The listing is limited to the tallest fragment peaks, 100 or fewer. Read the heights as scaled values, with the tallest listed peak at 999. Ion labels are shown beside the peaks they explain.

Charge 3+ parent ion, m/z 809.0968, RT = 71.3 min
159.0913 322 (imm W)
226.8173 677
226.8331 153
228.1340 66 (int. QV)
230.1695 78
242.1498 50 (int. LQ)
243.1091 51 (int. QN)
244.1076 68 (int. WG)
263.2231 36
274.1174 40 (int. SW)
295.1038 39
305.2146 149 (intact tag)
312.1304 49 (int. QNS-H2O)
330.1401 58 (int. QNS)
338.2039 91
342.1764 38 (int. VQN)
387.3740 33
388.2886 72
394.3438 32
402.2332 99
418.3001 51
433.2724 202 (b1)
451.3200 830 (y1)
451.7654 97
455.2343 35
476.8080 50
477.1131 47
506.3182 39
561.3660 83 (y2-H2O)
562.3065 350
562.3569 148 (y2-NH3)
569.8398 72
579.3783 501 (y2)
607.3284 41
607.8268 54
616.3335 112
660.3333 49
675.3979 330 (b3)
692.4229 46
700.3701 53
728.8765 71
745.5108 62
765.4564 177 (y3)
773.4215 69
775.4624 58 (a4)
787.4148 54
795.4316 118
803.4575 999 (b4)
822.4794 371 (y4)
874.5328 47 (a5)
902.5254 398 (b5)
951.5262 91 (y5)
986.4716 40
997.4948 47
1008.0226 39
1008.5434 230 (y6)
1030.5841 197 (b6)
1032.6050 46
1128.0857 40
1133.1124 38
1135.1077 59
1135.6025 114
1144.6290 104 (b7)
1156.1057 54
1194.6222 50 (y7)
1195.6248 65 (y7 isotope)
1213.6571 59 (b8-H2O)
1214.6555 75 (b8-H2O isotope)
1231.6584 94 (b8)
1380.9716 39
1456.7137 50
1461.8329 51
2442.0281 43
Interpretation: (tmtpro)-QELQVQNSWGEGWQK(tmtpro)
Estimated confidence: 99%
Modified residues: a TMTpro tag on the N-terminus and a TMTpro tag on K15
Elemental formula: C96[13C]14H167N25[15N]4O32
Calculated monoisotopic mass: 2424.2683 Da
Mass error: +0.1 ppm
Intensity explained: 64%
Bonds covered: 13 of 14
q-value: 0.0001
From protein: Peptidase C1A papain C-terminal domain-containing protein (Bd0084, Q6MRJ5)
Position in protein: 329-343
Observed mass: 2424.269 Da

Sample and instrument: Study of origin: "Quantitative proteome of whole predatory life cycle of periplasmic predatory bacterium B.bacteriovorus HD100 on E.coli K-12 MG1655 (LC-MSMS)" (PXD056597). The sample was prepared from Bdellovibrio bacteriovorus HD100. Experimental condition: strain: HD100 and K-12 MG1655; material: cell pellet; genotype: wild type; medium: Ca/HEPES buffer. Proteins were digested with trypsin. The experiment used Orbitrap Fusion Lumos as its mass spectrometer.